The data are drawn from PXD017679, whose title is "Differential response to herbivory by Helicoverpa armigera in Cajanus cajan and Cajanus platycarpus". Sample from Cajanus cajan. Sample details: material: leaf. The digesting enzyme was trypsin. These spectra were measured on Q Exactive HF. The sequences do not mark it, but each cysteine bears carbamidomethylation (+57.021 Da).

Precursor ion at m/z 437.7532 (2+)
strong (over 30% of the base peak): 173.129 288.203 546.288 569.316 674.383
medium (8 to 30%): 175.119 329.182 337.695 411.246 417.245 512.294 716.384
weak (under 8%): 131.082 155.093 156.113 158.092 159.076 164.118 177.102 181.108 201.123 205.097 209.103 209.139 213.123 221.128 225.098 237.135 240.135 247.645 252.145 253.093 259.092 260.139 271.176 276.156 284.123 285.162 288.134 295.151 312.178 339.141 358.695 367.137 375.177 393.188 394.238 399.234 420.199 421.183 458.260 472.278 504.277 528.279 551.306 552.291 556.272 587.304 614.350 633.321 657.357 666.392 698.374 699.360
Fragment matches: y5 (674.383), a2 (173.129), y4 (546.288), y2 (288.203), y1 (175.119), y3 (417.245), y5-NH3^2 (329.182), y5^2 (337.695), y5-NH3 (657.357), y4-H2O (528.279), y1-NH3 (158.092), b2 (201.123), y2-NH3 (271.176), internal-EE (259.092), y3-H2O (399.234), b4 (458.260), b5 (587.304), y6^2 (394.238)
Matches: {"SIKEEIR": "moderate", "SLKEEIR": "very low"}
Leucine and isoleucine cannot be told apart here.
Precursor neutral mass: 873.492 Da